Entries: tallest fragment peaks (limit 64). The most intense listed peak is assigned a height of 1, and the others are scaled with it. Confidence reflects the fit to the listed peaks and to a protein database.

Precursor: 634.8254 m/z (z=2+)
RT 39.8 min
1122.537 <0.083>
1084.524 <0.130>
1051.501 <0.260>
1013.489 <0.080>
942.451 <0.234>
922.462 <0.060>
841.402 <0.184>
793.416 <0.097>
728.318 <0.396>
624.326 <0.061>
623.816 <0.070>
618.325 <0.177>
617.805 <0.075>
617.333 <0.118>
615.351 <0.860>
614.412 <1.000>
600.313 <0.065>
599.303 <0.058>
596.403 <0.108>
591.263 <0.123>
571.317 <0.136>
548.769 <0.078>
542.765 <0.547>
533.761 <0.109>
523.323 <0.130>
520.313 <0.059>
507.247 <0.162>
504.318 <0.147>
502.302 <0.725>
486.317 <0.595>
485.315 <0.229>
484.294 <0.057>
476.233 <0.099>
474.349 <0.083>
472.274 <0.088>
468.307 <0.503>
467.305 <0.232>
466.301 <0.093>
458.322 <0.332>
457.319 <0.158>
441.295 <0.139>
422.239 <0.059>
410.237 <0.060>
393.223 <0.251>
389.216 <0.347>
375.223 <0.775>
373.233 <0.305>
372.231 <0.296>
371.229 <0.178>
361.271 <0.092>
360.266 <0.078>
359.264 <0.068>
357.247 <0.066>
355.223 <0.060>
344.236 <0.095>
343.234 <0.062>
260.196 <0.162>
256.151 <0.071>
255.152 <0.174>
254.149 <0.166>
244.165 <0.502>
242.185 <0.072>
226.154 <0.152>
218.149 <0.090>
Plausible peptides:
- ALAATLHDEQ(deam)AK	very strong
Molecular formula: C54H89N15O20; Monoisotopic mass: 1267.6408 Da; Mass error: -3.6 ppm; Matched intensity: 22%; Cleavages seen: 11 of 11; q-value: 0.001; Residues the ladder does not order: none
Assignments: 218.149 = y2, 410.237 = b5-H2O, 476.233 = y4, 507.247 = y9^2, 523.323 = b6-H2O, 533.761 = y10-H2O^2, 542.765 = y10^2, 591.263 = y5, 599.303 = y11^2, 728.318 = y6, 793.416 = b8, 841.402 = y7, 922.462 = b9, 942.451 = y8, 1013.489 = y9, 1051.501 = b10, 1084.524 = y10, 1122.537 = b11

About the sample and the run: Enzyme: trypsin. Instrument and fragmentation method: LTQ Orbitrap Velos, CID.